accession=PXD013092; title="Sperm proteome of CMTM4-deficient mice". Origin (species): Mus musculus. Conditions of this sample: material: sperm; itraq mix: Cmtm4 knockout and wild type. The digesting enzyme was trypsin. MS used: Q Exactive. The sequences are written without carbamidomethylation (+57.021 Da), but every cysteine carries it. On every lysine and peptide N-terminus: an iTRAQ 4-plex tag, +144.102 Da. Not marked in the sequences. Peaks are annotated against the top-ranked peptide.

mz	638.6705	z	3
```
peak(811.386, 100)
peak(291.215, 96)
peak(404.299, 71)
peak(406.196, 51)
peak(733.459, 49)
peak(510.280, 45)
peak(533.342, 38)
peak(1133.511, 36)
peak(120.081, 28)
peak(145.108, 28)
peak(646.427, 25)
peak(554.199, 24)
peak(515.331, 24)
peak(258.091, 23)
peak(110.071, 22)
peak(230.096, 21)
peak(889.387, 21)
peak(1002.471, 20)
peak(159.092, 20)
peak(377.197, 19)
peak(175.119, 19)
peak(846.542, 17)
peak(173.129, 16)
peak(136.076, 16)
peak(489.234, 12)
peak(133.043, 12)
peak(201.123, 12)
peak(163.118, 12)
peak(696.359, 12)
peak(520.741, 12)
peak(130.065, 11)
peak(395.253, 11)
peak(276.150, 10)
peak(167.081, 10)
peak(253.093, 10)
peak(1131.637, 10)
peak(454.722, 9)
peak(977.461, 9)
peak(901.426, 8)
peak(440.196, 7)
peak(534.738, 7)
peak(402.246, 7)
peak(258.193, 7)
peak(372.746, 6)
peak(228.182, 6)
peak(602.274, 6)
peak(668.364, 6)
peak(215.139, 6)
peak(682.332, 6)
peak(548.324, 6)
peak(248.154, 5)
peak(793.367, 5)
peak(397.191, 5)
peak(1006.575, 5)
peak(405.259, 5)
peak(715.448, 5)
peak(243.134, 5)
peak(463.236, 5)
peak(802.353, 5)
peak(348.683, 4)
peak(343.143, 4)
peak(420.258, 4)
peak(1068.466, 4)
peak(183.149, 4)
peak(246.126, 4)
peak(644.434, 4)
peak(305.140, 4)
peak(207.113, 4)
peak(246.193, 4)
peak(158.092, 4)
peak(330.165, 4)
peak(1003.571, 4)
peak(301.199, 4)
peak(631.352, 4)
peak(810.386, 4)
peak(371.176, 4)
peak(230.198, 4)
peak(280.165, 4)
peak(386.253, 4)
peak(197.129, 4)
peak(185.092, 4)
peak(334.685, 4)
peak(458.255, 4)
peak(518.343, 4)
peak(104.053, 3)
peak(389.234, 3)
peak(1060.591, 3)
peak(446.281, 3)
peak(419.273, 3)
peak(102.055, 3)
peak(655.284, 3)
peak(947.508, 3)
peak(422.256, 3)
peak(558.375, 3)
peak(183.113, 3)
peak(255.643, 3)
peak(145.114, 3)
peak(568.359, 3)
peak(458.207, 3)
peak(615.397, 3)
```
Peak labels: 291.215 [y1], 404.299 [y2], 533.342 [y3], 646.427 [y4], 733.459 [y5], 846.542 [y6], 1006.575 [y7], 258.193 [b1], 395.253 [b2], 510.280 [b3], 255.643 [b3++], 696.359 [b4], 348.683 [b4++], 811.386 [b5], 406.196 [b5++], 454.722 [b6++], 1068.466 [b7], 534.738 [b7++], 515.331 [y3-H2O], 715.448 [y5-H2O], 397.191 [b5-H2O++], 682.332 [b10-H2O++], 230.198 [a1], 668.364 [a4], 173.129 [int LS-CO], 183.113 [int LS-H2O], 201.123 [int LS], 215.139 [int LE-CO], 230.096 [int PC-CO], 243.134 [int LE], 253.093 [int HD], 258.091 [int PC], 330.165 [int SLE], 371.176 [int PCL], 458.207 [int PCLS], 554.199 [int HDWD], 102.055 [imm(E)], 110.071 [imm(H)], 133.043 [imm(C(cam))], 159.092 [imm(W)], 145.108 [whole tag]
Likeliest peptide: IHDWDPCLSLELK (0.99)
Modifications: only the fixed ones | Theoretical neutral mass: 1912.9961 Da | Precursor error: -3.3 ppm | Share of listed intensity explained: 65% | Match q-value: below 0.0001